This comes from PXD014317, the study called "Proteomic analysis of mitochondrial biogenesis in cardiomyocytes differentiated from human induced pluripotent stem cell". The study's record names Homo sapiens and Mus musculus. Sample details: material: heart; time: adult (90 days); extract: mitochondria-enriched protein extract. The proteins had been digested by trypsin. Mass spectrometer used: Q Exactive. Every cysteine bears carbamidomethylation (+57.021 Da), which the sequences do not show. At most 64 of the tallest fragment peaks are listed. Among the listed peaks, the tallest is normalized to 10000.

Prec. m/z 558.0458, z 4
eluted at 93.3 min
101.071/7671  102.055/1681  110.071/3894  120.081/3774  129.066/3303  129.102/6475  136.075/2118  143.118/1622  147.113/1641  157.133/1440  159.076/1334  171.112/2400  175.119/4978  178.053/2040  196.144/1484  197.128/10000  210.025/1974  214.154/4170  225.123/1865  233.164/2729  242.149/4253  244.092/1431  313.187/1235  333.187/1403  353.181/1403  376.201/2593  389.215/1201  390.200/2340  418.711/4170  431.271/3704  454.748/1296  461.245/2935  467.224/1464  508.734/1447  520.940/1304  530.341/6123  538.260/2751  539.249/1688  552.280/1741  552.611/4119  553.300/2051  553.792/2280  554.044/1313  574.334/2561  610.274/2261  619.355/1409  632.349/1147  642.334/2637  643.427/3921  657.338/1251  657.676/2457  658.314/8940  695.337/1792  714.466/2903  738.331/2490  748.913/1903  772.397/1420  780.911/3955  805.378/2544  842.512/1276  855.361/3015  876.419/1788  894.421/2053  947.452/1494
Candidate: QIQDAIDM(ox)EKAQQALVQKR
Confidence: 90%
Modifications: oxidation on M8
Monoisotopic mass: 2228.1583 Da
Error: -1.9 ppm
Bonds covered: 8 of 18
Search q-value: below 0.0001
Measured neutral mass: 2228.154 Da
Order not shown by the fragments: Q1-I2, Q3-I6, D7-Q12, Q17-K18
What each peak is: 175.119 -> y1, 431.271 -> y3, 530.341 -> y4, 643.427 -> y5, 714.466 -> y6, 842.512 -> y7, 780.911 -> y13^2, 520.940 -> y13^3, 242.149 -> b2, 748.913 -> y13-64^2, 772.397 -> y13-17^2, 225.123 -> b2-17, 353.181 -> b3-17, 467.224 -> b4-18, 538.260 -> b5-18, 539.249 -> b5-17, 101.071 -> a1, 214.154 -> a2, 553.792 -> parent-17^4, 313.187 -> int(QAL), 102.055 -> E immonium, 554.044 -> parent-17^4+i
Likely co-fragmented peptide: RLWADHGVQACFGR/3 at m/z 558.27, with 610.274 -> y5, 642.334 -> b5, 738.331 -> y6, 894.421 -> y8